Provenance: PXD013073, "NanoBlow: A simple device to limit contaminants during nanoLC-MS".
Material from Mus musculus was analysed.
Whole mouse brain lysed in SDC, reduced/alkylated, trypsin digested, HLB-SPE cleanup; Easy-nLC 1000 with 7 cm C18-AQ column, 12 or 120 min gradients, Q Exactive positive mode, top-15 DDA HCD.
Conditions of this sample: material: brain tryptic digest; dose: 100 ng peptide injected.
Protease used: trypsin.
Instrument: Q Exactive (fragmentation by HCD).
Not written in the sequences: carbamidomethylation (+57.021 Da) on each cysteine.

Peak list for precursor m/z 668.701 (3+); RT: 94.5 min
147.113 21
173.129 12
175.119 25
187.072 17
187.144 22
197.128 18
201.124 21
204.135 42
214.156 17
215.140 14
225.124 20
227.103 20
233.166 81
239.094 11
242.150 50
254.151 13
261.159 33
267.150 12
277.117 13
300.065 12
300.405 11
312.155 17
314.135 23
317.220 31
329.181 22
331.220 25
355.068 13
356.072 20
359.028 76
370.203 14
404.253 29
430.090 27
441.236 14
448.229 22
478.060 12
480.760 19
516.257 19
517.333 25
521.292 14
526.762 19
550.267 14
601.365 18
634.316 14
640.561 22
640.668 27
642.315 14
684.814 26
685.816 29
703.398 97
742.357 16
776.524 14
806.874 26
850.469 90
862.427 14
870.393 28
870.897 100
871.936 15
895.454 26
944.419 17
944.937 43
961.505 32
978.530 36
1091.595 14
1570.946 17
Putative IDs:
* QLSPESLGTLQFGELSLGK (confidence 0.99)
Formula: C89H146N22O30; Bonds covered: 12 of 18; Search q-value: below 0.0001; Observed mass: 2003.081 Da
Matched peaks: 147.113 is y1, 204.135 is y2, 317.220 is y3, 404.253 is y4, 517.333 is y5, 703.398 is y7, 850.469 is y8, 978.530 is y9, 1091.595 is y10, 242.150 is b2, 329.181 is b3, 642.315 is b6, 961.505 is y9-NH3, 480.760 is y9-H2O++, 225.124 is b2-NH3, 312.155 is b3-NH3, 895.454 is b9-H2O, 214.156 is a2, 314.135 is internal SPE